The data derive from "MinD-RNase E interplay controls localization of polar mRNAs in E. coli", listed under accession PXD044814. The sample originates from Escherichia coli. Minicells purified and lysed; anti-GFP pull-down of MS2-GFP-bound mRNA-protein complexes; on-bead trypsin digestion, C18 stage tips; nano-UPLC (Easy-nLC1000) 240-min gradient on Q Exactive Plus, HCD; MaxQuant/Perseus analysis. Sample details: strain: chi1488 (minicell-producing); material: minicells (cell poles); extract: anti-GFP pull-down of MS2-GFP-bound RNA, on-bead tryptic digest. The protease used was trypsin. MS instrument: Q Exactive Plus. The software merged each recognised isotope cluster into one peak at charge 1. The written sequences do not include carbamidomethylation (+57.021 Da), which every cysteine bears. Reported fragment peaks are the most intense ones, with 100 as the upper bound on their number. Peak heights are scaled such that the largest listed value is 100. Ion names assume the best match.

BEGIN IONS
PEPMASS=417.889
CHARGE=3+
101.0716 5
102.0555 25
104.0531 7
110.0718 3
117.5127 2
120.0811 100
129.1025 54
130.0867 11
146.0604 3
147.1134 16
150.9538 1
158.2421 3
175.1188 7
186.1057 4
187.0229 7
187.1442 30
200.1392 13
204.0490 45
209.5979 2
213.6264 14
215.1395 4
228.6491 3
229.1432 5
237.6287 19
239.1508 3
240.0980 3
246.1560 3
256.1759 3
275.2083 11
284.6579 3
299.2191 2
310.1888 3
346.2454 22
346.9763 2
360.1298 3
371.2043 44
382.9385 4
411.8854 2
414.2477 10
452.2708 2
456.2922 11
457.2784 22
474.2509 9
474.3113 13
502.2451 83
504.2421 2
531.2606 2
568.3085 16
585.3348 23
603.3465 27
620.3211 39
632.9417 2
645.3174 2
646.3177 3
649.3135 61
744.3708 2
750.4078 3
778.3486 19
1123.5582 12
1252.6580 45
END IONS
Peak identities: y1 +K 147.1134; y2 +K 275.2083; y3 +A 346.2454; y5 +EQ 603.3465; b2 +VR 256.1759; b3 +D 371.2043; b3(2+) 186.1057; b4 +M 502.2451; b5 +F 649.3135; y1-H2O 129.1025; y1-NH3 130.0867; y4-H2O 456.2922; y4-NH3 457.2784; y4-NH3(2+) 229.1432; y5-H2O 585.3348; b2-NH3 239.1508; b2-NH3(2+) 120.0811; a4 474.2509; parent-H2O(3+) 411.8854; AK internal 200.1392; Q immonium 101.0716; E immonium 102.0555; M immonium 104.0531
Best match: VRDMFEQAKK
Confidence in the match: 99%
Formula: C54H90N16O16S
Monoisotopic mass: 1250.6441 Da
Cleavages seen: 7 of 9
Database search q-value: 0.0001
Source protein: ATP-dependent zinc metalloprotease FtsH (ftsH, Q8X9L0)
Measured neutral mass: 1250.645 Da
Order not shown by the fragments: V1-R2, E6-Q7